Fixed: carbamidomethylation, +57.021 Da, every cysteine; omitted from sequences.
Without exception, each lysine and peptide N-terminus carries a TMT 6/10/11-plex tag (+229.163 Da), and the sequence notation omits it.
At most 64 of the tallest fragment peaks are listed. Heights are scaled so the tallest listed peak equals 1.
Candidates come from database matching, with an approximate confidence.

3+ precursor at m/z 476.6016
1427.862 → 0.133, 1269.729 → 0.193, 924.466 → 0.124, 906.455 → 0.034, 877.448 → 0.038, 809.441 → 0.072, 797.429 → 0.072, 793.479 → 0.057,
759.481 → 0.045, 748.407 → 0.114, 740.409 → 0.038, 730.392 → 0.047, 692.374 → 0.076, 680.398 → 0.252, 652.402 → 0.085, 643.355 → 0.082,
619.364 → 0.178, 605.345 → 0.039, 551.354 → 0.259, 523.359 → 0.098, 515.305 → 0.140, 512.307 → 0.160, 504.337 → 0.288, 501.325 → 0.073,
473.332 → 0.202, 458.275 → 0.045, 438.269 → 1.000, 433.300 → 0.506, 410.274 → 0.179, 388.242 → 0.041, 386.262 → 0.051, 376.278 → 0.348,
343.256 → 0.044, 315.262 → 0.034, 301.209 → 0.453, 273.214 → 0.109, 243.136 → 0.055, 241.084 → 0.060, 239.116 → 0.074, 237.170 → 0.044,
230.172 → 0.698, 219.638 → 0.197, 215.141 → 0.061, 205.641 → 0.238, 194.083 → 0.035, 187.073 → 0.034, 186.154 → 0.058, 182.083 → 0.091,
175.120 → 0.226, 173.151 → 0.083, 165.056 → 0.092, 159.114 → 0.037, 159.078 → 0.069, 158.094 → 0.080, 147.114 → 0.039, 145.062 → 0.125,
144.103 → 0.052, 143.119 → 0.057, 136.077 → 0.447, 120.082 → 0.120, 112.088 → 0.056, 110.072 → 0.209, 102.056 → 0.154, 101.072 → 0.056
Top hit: AHLEEDAGK
Confidence in the match: 99%
Alternative assignments: none in contention
PTMs: only the fixed ones
Elemental formula: C56[13C]8H104N14[15N]2O20
Theoretical neutral mass: 1426.7822 Da
Explained intensity: 61%
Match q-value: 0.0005
Protein match: Aspartyl/glutamyl-tRNA(Asn/Gln) amidotransferase subunit B (gatB, Q0KFG1)
Position in protein: 126-134
Species: Cupriavidus necator
Measured neutral mass: 1426.783 Da
Residues whose order the peaks leave open: none
Assigned peaks: y1 (376.278), y2 (433.300), y3 (504.337), y4 (619.364), y5 (748.407), y6 (877.448), b1 (301.209), b2 (438.269), b2 2+ (219.638), b3 (551.354), b4 (680.398), b5 (809.441), b6 (924.466), y5-H2O (730.392), b6-H2O (906.455), a1 (273.214), a2 (410.274), a3 (523.359), a4 (652.402), internal DA-CO (159.078), internal DA (187.073), internal LE-CO (215.141), internal LE (243.136), immonium E (102.056), immonium H (110.072), whole tag (230.172)

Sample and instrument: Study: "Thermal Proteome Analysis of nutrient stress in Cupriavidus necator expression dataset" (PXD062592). The analysed material came from Cupriavidus necator H16. Conditions of this sample: strain: H16; material: cells. Enzyme: trypsin. The peptides were measured on Q Exactive. Note that fragments of known charge are reported as if singly charged.